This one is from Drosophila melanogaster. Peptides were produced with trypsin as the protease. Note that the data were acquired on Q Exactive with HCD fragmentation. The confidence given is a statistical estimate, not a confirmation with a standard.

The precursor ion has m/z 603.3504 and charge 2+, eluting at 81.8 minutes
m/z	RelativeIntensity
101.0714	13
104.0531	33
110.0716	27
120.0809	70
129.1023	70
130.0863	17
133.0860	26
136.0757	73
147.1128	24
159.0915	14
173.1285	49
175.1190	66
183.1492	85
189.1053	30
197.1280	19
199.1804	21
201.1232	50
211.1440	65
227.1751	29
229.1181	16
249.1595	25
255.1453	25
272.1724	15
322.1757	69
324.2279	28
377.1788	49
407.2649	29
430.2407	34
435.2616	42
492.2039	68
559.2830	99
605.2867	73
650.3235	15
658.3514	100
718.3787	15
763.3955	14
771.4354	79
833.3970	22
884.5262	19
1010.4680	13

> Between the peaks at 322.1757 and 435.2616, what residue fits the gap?
Gap: 113.0859 | Match: leucine or isoleucine (L/I) | Residue mass: 113.0841

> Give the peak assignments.
101.0714: Imm-Q, 175.1190: y1, 197.1280: a2, 255.1453: y2-NH3, 272.1724: y2, 322.1757: b3, 324.2279: internal-IPL, 407.2649: a4, 430.2407: y4, 435.2616: b4, 559.2830: y5, 658.3514: y6, 771.4354: y7, 884.5262: y8

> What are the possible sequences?
[Gln->pyro-Glu]-QIPLLVEASPR
Match probability: 0.99

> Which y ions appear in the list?
y1, y2, y4, y5, y6, y7 and y8.